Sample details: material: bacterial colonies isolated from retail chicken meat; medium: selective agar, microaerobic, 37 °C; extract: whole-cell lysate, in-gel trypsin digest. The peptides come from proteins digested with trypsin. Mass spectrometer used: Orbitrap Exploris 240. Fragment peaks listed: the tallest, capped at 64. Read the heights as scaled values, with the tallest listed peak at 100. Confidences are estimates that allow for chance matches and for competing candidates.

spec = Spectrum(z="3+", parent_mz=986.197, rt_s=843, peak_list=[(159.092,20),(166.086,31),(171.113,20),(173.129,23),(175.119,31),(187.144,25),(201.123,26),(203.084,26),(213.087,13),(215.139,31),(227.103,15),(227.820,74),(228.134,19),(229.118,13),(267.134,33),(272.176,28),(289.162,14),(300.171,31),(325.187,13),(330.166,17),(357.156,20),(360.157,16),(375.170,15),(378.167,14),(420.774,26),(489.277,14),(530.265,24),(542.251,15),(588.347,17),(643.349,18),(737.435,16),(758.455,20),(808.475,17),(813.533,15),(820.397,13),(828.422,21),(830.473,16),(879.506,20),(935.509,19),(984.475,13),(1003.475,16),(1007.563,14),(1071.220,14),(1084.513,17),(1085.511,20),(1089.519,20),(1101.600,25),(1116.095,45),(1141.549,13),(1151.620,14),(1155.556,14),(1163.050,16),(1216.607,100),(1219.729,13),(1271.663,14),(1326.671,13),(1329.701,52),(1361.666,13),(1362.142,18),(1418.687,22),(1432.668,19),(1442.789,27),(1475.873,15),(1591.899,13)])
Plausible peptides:
1. WLVQQAPDTLDVDSGIELYGKVVAALR: 0.60
Neutral mass: 2955.569 Da
Fragment annotation: immonium W at 159.092; y(1)+ at 175.119; a(2)+ at 272.176; b(2)+ at 300.171; y(8)+ at 813.533; y(21)++ at 1116.095; y(22)++ at 1151.620; b(25)-NH3++ at 1326.671; y(14)+ at 1475.873